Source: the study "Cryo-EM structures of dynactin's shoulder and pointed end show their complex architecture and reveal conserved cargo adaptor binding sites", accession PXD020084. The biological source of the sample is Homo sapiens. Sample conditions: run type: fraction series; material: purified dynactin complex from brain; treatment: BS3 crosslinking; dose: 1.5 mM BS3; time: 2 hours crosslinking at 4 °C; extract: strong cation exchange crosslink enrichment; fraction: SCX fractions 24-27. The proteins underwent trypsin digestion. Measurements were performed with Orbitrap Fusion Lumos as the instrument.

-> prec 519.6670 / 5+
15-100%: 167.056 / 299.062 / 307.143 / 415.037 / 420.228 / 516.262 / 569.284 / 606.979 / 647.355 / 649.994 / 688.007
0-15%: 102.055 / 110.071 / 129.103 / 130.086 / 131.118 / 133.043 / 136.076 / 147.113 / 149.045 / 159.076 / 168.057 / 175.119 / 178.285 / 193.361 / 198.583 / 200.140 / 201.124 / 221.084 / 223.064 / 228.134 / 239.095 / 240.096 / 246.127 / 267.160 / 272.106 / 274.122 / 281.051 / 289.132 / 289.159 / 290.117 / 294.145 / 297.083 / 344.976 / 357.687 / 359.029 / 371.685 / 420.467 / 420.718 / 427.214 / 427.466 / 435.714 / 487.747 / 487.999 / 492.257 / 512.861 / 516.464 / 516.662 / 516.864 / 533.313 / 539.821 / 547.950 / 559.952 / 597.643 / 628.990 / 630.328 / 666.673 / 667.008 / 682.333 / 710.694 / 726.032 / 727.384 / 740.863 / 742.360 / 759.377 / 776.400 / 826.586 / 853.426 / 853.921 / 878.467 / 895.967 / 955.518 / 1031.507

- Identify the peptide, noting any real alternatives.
  ADRVYHQLM(ox)GHRPQLENLLC(cam)K
Probability correct: 99%

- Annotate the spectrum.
  569.284	b14(3+)
688.007	b17(3+)
420.228	y3
307.143	y2
649.994	b16(3+)
516.262	parent-17(5+)
606.979	b15(3+)
647.355	y5
435.714	b7(2+)
516.662	parent-17(5+) iso2
516.464	parent-17(5+) iso1
492.257	b8(2+)
533.313	y4
742.360	b6
516.864	parent-17(5+) iso3
129.103	y1-18
147.113	y1
371.685	b6(2+)
630.328	y5-17
853.921	b14(2+) iso1
853.426	b14(2+)
289.132	y2-18
759.377	y6-17
133.043	immonium C(cam)
110.071	immonium H
102.055	immonium E
740.863	b12(2+)
290.117	y2-17
267.160	y4(2+)
776.400	y6
130.086	y1-17
1031.507	b17(2+)
136.076	immonium Y
159.076	a2

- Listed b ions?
  b6, b7, b8, b12, b14, b15, b16 and b17.

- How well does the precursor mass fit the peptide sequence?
  The m/z should be 519.6674 in theory, so the error is -0.8 ppm.